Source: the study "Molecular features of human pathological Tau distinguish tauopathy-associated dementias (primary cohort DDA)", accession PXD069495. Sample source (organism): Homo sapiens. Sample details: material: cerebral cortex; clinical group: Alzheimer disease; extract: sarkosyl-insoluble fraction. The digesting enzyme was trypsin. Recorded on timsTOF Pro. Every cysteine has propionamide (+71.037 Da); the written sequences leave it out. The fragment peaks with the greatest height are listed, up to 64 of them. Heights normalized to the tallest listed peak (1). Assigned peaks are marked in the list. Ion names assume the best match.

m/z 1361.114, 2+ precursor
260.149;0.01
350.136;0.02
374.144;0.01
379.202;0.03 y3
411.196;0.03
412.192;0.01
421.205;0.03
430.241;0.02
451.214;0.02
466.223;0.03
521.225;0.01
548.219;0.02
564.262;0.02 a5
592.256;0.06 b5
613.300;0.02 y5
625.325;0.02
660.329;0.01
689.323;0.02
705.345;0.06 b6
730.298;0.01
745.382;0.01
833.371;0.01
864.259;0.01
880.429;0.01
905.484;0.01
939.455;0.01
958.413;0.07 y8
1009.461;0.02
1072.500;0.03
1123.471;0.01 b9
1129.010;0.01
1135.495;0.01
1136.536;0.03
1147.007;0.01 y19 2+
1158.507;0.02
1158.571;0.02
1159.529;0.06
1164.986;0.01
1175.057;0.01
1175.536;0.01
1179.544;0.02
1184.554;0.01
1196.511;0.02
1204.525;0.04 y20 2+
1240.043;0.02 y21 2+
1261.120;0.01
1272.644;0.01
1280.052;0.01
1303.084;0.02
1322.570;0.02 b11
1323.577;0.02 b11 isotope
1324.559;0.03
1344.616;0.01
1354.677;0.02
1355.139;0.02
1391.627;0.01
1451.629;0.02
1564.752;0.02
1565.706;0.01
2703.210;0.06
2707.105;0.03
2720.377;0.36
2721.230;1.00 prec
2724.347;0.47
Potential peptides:
1) ELADYLCEDAQQLSLEDTFSTMK, probable
Chemical formula: C116H181N27O44S2; Matched intensity: 44%; Neutral mass: 2720.213 Da